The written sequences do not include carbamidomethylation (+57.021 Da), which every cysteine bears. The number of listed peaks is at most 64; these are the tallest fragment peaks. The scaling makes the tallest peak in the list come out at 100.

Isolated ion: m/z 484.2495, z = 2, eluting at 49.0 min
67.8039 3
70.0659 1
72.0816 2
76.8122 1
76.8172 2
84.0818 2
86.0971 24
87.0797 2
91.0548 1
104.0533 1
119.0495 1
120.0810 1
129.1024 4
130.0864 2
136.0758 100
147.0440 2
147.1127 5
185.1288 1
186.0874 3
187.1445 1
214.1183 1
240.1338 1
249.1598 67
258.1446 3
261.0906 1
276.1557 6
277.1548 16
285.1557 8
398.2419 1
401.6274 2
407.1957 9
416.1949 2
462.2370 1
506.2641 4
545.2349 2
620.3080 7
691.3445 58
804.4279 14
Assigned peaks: 147.1127: y1, 276.1557: y2, 407.1957: y3, 506.2641: y4, 620.3080: y5, 691.3445: y6, 804.4279: y7, 277.1548: b2, 462.2370: b4, 129.1024: y1-H2O, 130.0864: y1-NH3, 258.1446: y2-H2O, 249.1598: a2, 185.1288: int(LA), 186.0874: int(AN), 214.1183: int(NV), 261.0906: int(ME), 285.1557: int(ANV), 398.2419: int(LANV), 416.1949: int(ANVM), 72.0816: immonium V, 84.0818: immonium K-NH3, 86.0971: immonium L/I, 104.0533: immonium M, 136.0758: immonium Y
Candidate: YLANVMEK
Posterior probability: 99%
Molecular formula: C43H70N10O13S
Calculated mass: 966.4845 Da
Precursor mass error: -0.0 ppm
Intensity explained: 94%
Bonds covered: 7 of 7
Protein match: Large ribosomal subunit protein uL22 (WBGene00281662, A0A454XIG6)
Residues: 49-56

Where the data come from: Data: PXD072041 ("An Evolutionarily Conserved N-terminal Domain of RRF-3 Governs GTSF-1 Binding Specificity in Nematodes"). Species listed for the study: Caenorhabditis briggsae and Pristionchus pacificus. Sample details: material: whole animals (gravid adults); genotype: wild type; treatment: IgG control (rabbit IgG); time: adult; extract: immunoprecipitation. The peptides result from digestion with trypsin. Run on Q Exactive Plus, fragmented with HCD.